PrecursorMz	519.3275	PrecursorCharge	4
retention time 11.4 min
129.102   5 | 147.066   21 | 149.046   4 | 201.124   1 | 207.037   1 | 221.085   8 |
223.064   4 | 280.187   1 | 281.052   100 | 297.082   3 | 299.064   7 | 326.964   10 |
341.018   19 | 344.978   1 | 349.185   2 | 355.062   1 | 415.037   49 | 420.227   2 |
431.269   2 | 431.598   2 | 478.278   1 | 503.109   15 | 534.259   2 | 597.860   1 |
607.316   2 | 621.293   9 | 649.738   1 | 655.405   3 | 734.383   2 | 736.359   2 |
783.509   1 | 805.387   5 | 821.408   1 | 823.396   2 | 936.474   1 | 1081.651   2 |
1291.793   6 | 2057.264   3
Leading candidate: KKGVIEKPILLGRPGNNLK
Confidence: very likely
Competing matches: none found
Calculated mass: 2073.2786 Da; Bond coverage: 5 of 18; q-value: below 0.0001; Neutral mass: 2073.281 Da; Stretches of unproven order: G3-E6, L10-K19
Peak labels:
1291.79,y12
129.10,b2^2
655.41,b6
1081.65,y10
431.27,y12^3
783.51,b7
597.86,y11^2

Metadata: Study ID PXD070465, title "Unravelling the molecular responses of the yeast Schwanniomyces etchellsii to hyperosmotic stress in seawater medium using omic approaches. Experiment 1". Sample details: organism: Schwanniomyces etchellsii; strain: CECT 11406; material: yeast cells. Proteolysis: trypsin. The peptides were measured on TripleTOF 6600+.